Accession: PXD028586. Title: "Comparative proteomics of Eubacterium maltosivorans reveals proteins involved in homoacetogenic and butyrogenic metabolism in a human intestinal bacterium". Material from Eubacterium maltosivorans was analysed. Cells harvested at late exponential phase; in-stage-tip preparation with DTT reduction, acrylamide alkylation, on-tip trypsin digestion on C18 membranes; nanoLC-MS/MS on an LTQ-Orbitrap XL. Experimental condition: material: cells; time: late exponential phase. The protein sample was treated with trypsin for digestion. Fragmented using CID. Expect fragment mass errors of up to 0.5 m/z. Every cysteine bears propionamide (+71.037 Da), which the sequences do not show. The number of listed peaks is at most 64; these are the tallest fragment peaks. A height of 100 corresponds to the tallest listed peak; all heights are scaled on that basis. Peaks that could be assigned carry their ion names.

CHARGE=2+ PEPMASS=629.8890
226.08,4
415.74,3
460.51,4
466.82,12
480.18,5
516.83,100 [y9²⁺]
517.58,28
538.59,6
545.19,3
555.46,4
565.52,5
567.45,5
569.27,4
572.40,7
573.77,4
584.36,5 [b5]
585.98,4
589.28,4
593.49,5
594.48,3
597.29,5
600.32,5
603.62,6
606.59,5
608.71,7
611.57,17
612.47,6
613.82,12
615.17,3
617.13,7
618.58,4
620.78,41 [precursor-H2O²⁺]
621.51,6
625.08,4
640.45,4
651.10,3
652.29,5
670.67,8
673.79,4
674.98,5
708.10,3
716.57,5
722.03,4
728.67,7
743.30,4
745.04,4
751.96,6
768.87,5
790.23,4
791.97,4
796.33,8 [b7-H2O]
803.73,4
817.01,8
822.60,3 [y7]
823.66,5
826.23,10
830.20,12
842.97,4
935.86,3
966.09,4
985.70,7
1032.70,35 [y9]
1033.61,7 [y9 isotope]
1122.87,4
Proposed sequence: ILPLFTEAVKK
Confidence: probable
PTMs: none | Formula: C61H103N13O15 | Monoisotopic mass: 1257.7697 Da | Share of listed intensity explained: 38% | Bonds covered: 3 of 10 | Species: Eubacterium maltosivorans | Residues whose order the peaks leave open: P3-L4, T6-K11